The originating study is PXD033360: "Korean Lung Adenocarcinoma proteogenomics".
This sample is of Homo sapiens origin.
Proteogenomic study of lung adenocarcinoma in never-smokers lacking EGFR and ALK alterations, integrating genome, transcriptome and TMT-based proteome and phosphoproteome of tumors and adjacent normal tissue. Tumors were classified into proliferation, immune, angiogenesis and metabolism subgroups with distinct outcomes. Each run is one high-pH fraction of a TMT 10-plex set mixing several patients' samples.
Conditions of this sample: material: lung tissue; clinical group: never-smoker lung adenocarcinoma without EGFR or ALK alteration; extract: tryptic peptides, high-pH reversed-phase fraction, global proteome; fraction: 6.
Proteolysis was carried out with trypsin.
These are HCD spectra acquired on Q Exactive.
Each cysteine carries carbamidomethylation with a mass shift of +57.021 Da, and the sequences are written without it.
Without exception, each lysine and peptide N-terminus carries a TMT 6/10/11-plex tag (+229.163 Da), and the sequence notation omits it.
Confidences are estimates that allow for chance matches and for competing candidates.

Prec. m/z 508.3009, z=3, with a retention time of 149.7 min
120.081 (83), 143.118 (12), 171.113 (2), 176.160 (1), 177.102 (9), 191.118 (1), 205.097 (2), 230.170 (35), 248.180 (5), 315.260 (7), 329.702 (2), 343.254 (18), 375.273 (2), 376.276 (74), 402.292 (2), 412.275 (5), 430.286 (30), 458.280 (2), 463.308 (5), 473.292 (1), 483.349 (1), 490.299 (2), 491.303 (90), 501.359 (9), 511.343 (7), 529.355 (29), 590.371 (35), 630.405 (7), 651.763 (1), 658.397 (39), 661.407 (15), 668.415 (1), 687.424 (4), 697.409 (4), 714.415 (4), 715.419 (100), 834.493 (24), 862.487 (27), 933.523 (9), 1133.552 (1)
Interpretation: LSVEGFAVDK 0.99
Intensity explained: 96%
Bond coverage: 9 of 9
Protein: Puromycin-sensitive aminopeptidase (NPEPPS, P55786)
Precursor neutral mass: 1521.881 Da
Order taken from the database: none
Marked peaks:
715.419: b5
491.303: y2
120.081: imm. F
376.276: y1
658.397: b4
590.371: y3
230.170: intact tag
430.286: b2
529.355: b3
862.487: b6
834.493: a6
343.254: b1
661.407: y4
143.118: internal-AV-CO
501.359: a3
933.523: b7
177.102: internal-GF-CO
630.405: a4
315.260: a1
511.343: b3-H2O
412.275: b2-H2O
687.424: a5
697.409: b5-H2O
205.097: internal-GF
402.292: a2
171.113: internal-AV
473.292: y2-H2O